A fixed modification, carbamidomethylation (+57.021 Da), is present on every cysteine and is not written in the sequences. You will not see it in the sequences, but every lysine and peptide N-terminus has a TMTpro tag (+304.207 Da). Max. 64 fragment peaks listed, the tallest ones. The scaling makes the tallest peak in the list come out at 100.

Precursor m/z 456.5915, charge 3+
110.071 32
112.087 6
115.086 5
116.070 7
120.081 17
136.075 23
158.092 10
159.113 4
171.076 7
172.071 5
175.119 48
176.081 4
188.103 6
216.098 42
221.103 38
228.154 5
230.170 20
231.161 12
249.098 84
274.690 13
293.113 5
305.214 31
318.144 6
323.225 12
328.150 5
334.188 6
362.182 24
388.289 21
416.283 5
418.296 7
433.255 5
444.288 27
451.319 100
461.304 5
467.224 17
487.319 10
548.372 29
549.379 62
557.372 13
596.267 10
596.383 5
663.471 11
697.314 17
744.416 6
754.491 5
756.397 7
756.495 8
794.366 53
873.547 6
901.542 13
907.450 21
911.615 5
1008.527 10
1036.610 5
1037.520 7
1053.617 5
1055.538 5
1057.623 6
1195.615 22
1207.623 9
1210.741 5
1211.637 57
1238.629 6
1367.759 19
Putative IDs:
  RLPTEYER	99%
PTMs: only the fixed ones
Elemental formula: C54[13C]7H99N15[15N]2O18
Calculated mass: 1366.7530 Da
Error: -0.2 ppm
Bond coverage: 6 of 7
Organism: Mus musculus
Measured neutral mass: 1366.753 Da
Peak assignments: 112.09 [imm R-NH3]; 136.08 [imm Y]; 158.09 [y1-NH3]; 175.12 [y1]; 231.16 [b1++]; 305.21 [intact tag]; 328.15 [int PTE]; 467.22 [y3]; 557.37 [b2-NH3]; 596.27 [y4]; 697.31 [y5]; 754.49 [b4-H2O]; 794.37 [y6]; 873.55 [a5]; 901.54 [b5]; 907.45 [y7]; 1367.76 [precursor]

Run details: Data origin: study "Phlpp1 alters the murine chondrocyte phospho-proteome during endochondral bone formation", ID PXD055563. The specimen is from Mus musculus. Experimental condition: material: chondrocytes; extract: total protein (unenriched); fraction: 11. The sample was digested using trypsin. MS instrument: Orbitrap Fusion Lumos.